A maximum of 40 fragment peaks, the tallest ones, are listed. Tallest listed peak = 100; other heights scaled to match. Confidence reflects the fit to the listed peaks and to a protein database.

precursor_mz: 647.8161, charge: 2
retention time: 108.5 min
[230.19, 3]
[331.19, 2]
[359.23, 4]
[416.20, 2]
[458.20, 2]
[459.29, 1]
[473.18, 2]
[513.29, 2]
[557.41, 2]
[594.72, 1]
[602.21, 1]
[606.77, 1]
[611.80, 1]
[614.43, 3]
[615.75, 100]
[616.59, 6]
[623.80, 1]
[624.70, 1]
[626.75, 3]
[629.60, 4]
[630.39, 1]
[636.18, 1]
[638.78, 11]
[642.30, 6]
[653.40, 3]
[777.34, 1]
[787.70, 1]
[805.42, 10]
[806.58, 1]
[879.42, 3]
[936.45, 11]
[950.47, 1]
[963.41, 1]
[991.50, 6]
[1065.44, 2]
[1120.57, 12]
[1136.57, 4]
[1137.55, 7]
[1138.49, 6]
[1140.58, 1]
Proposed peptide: [TMT6plex]-EGPEYWER (99%)
Elemental formula: C56[13C]4H84N13[15N]O18; Precursor error: -1.2 ppm; Backbone bonds with an ion: 6 of 7; Order taken from the database: P3-E4
Explained peaks: 359.23 is b1, 416.20 is b2, 614.43 is a4, 638.78 is prec-18^2+, 642.30 is b4, 653.40 is y4, 805.42 is b5, 806.58 is b5 iso1, 879.42 is y6, 936.45 is y7, 991.50 is b6, 1120.57 is b7

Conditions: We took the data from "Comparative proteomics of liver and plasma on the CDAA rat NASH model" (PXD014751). The biological source of the sample is Rattus norvegicus. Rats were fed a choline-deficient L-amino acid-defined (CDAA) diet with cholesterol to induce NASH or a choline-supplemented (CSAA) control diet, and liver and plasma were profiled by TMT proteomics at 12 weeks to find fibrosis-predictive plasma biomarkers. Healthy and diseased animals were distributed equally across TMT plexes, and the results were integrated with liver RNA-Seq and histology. Recorded for this sample: strain: Han Wistar (RjHan:WI); time: 12 weeks on diet; diet: CDAA and CSAA animals mixed in one TMT plex. The protease here was trypsin. Recorded with CID fragmentation (instrument: Orbitrap Fusion Lumos). Fragments were measured at unit resolution, so match them within 0.5 m/z.